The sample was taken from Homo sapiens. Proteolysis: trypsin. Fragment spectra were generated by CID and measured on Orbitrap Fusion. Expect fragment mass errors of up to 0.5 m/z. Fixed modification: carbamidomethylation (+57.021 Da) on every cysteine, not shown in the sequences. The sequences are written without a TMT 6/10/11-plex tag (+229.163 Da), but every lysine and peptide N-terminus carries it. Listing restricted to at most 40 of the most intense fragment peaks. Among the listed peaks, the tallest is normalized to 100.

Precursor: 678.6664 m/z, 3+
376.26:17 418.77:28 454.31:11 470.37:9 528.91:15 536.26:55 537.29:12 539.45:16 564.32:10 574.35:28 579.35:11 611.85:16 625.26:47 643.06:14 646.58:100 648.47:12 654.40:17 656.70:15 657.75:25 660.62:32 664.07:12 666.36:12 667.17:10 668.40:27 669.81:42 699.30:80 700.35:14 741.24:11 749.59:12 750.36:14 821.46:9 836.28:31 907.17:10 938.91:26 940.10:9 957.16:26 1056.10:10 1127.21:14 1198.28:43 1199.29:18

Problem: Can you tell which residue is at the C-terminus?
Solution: K (lysine).

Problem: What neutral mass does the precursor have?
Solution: A neutral mass of 2032.977 Da follows from (m/z − 1.00728) × 3.

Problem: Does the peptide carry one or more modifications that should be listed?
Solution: None.

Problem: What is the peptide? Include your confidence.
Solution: YCTSSEVAAHYCK
Confidence: 0.99

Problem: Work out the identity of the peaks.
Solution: y_1+ = 376.26 | y_4++ = 418.77 | y_5++ = 454.31 | b_6-H2O++ = 470.37 | b_7++ = 528.91 | y_2+ = 536.26 | y_2+ isotope = 537.29 | y_7++ = 539.45 | b_8++ = 564.32 | b_3+ = 654.40 | b_10++ = 668.40 | y_3+ = 699.30 | y_3+ isotope = 700.35 | b_4+ or y_11++ = 741.24 | b_11++ = 749.59 | y_12++ = 821.46 | y_4+ = 836.28 | y_5+ = 907.17 | b_6+ = 957.16 | b_9+ = 1198.28 | b_9+ isotope = 1199.29

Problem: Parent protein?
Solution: Phospholipid-transporting ATPase ABCA3 (ABCA3, Q99758), residues 1273 to 1285.

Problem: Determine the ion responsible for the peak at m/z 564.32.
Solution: The signal at m/z 564.32 corresponds to b_8++, namely the first 8 residues (YCTSSEVA), charge 2+.

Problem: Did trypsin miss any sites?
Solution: Missed sites: 0.